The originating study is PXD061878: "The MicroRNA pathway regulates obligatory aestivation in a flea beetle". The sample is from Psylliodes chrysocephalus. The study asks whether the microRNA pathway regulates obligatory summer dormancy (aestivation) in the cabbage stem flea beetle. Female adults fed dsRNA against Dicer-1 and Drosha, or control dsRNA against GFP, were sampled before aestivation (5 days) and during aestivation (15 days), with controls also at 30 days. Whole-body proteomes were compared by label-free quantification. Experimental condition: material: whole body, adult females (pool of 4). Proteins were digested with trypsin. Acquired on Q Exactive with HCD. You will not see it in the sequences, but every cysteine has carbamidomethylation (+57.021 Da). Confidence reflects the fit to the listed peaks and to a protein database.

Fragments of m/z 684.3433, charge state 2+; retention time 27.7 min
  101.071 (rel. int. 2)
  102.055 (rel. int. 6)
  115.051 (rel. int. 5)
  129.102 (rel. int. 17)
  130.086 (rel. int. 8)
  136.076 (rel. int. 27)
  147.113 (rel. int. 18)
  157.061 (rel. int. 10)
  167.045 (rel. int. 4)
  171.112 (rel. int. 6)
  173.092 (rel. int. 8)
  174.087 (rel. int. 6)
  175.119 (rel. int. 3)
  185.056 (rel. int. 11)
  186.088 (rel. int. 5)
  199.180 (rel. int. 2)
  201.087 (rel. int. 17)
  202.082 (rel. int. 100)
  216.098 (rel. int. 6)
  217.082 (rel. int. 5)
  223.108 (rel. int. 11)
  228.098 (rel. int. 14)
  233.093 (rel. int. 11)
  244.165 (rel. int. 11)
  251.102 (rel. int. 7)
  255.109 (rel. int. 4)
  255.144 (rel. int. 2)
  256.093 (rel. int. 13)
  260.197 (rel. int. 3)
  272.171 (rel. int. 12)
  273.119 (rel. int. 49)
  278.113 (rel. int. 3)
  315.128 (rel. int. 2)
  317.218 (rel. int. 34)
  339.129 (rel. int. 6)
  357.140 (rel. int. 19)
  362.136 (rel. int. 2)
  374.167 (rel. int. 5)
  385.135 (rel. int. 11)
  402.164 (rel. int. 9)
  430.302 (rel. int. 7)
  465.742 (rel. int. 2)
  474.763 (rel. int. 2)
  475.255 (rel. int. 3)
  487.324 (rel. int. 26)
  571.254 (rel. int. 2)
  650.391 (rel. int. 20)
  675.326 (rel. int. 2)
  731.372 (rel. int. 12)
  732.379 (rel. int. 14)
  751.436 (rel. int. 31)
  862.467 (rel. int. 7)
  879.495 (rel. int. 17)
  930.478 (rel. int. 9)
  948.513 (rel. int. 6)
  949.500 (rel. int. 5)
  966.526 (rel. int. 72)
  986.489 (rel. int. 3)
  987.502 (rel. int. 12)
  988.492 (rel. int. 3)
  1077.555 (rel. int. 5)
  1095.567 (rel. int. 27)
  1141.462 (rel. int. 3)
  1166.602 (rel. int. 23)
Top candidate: SNAESQTYGIGLK
ID confidence: very strong
PTMs: none | Chemical formula: C58H94N16O22 | Share of listed intensity explained: 77% | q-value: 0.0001 | Protein: Electron transfer flavoprotein-ubiquinone oxidoreductase (PSYICH_LOCUS3853, A0A9P0CIP4) | Measured neutral mass: 1366.672 Da | Residues whose order the peaks leave open: S1-N2
Matched peaks:
  101.071 immonium Q
  102.055 immonium E
  129.102 y_1-H2O
  130.086 y_1-NH3
  136.076 immonium Y
  147.113 y_1
  171.112 internal GI
  173.092 internal AE-CO
  174.087 a_2
  185.056 b_2-NH3
  186.088 internal NA
  201.087 internal AE
  202.082 b_2
  216.098 internal SQ
  217.082 internal ES
  255.109 b_3-H2O
  256.093 b_3-NH3
  260.197 y_2
  273.119 b_3
  315.128 internal NAE
  317.218 y_3
  374.167 a_4
  385.135 b_4-NH3
  402.164 b_4
  430.302 y_4
  474.763 y_9-H2O++
  475.255 y_9-NH3++
  487.324 y_5
  650.391 y_6
  751.436 y_7
  862.467 y_8-NH3
  879.495 y_8
  948.513 y_9-H2O
  949.500 y_9-NH3
  966.526 y_9
  1077.555 y_10-H2O
  1095.567 y_10
  1166.602 y_11